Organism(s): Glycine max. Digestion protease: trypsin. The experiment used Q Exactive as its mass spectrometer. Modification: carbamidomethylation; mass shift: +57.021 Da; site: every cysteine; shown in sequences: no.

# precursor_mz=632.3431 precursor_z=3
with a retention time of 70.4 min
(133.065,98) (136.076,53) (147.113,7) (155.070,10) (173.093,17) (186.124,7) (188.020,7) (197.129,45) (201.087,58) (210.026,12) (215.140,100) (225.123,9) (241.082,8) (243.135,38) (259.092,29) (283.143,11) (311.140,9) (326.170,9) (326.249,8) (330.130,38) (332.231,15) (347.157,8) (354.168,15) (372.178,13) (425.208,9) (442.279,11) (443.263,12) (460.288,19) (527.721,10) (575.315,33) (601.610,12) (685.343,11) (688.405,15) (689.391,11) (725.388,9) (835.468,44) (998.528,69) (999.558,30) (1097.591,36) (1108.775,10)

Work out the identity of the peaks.
215.140 a2; 998.528 y8; 201.087 int AE; 136.076 imm. Y; 835.468 y7; 330.130 int AEE; 243.135 b2; 1097.591 y9; 575.315 y5; 259.092 int EE; 460.288 y4; 173.093 int AE-CO; 688.405 y6; 354.168 int EEL-H2O; 332.231 y3; 372.178 int EEL; 443.263 y4-NH3; 283.143 int YF-CO; 442.279 y4-H2O; 685.343 b6; 311.140 int YF; 225.123 b2-H2O; 425.208 b4-H2O; 241.082 int EE-H2O; 147.113 y1; 186.124 int GK

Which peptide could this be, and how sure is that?
ELAEELLVYFIDQGKK
Match confidence: probable, 95%

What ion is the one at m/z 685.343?
m/z 685.343 is due to b6, that is, the first 6 residues (ELAEEL), charge 1+.

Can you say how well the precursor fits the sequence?
We calculate m/z 632.3435, so the error is -0.7 ppm.

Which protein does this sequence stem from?
Clathrin heavy chain (LOC100786617, I1JIA0), residues 1562 to 1577 (shared; other genes: 3).

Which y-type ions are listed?
y1, y3, y4, y5, y6, y7, y8 and y9.